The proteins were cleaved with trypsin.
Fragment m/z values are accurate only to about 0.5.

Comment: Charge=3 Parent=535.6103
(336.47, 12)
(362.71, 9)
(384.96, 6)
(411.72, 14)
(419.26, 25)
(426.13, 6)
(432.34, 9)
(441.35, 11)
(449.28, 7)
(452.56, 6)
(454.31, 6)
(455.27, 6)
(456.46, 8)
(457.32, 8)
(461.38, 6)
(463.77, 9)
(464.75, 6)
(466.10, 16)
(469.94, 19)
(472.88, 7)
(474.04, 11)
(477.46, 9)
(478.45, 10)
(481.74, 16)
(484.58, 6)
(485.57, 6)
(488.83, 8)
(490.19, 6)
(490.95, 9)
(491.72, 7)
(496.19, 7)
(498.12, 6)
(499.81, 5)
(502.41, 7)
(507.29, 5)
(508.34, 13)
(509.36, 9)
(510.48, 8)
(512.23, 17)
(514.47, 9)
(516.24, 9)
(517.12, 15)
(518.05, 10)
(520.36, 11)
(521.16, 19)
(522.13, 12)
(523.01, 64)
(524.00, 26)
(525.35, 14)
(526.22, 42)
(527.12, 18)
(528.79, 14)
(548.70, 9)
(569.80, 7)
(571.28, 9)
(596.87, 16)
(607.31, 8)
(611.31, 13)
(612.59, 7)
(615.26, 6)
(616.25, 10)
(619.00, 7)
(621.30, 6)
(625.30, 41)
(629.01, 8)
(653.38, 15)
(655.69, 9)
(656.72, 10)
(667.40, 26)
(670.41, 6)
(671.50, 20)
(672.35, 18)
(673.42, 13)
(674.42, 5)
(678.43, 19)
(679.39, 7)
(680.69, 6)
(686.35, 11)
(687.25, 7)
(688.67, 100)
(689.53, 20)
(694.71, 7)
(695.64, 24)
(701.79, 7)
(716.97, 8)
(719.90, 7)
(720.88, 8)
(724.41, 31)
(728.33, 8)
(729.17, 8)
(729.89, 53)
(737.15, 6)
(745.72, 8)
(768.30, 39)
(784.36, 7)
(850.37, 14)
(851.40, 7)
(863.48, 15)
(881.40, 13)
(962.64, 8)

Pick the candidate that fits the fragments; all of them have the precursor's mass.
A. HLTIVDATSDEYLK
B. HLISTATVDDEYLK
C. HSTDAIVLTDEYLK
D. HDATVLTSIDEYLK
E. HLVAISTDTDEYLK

Answer: C
Matches (b and y ions) = 10 for A, 11 for B, 15 for C, 7 for D and 9 for E.

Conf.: 99%
Annotation: 362.71 [b7++]; 419.26 [b8++]; 441.35 [y7++]; 469.94 [b9++]; 490.95 [y8++]; 512.23 [b5]; 607.31 [b6-H2O]; 625.30 [b6]; 667.40 [y5]; 724.41 [b7]; 729.89 [b13++]; 768.30 [y6]; 881.40 [y7]